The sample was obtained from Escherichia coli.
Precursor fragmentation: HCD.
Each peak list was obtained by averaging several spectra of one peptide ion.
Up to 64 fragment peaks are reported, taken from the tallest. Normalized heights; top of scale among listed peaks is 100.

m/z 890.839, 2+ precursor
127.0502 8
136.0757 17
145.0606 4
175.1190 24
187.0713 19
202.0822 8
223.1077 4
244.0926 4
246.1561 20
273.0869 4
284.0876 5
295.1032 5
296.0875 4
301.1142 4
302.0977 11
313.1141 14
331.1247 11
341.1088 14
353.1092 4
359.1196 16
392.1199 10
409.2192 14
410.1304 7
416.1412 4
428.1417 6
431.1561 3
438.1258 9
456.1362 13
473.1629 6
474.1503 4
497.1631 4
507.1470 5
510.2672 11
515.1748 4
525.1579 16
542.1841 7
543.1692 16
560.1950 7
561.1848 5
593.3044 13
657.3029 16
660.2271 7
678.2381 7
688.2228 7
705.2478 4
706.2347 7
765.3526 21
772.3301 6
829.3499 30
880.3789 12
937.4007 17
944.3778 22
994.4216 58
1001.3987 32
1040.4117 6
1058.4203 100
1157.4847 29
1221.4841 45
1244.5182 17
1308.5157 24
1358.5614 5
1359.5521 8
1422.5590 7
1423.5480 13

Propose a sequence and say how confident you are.
GNGEDSYGGN[Deamidated]GDM[Oxidation]TYAR (confidence 98%)

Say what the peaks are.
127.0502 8 none
136.0757 17 immonium Y
145.0606 4 none
175.1190 24 y1
187.0713 19 internal GE
202.0822 8 none
223.1077 4 none
244.0926 4 none
246.1561 20 y2
273.0869 4 none
284.0876 5 internal GED-H2O
295.1032 5 none
296.0875 4 none
301.1142 4 internal NGE
302.0977 11 internal GED
313.1141 14 none
331.1247 11 none
341.1088 14 b4-NH3
353.1092 4 none
359.1196 16 none
392.1199 10 none
409.2192 14 y3
410.1304 7 none
416.1412 4 internal NGED
428.1417 6 none
431.1561 3 none
438.1258 9 none
456.1362 13 b5-NH3
473.1629 6 b5
474.1503 4 none
497.1631 4 none
507.1470 5 none
510.2672 11 y4
515.1748 4 none
525.1579 16 none
542.1841 7 b6-H2O
543.1692 16 b6-NH3
560.1950 7 b6
561.1848 5 none
593.3044 13 y5-CH4SO
657.3029 16 y5
660.2271 7 none
678.2381 7 none
688.2228 7 none
705.2478 4 b7-H2O
706.2347 7 b7-NH3
765.3526 21 y7-CH4SO
772.3301 6 y6
829.3499 30 y7
880.3789 12 y8-CH4SO
937.4007 17 y9-CH4SO
944.3778 22 y8
994.4216 58 y10-CH4SO
1001.3987 32 y9
1040.4117 6 y10-H2O
1058.4203 100 y10
1157.4847 29 y11-CH4SO
1221.4841 45 y11
1244.5182 17 y12-CH4SO
1308.5157 24 y12
1358.5614 5 none
1359.5521 8 y13-CH4SO
1422.5590 7 none
1423.5480 13 y13

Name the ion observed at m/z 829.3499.
Peak at m/z 829.3499, assigned y7: the last 7 residues (GDMTYAR), charge 1+.

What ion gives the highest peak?
m/z: 1058.4203 | Ion: y10 | Description: the last 10 residues (GGNGDMTYAR), charge 1+

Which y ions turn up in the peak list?
y1, y2, y3, y4, y5, y6, y7, y8, y9, y10, y11, y12 and y13.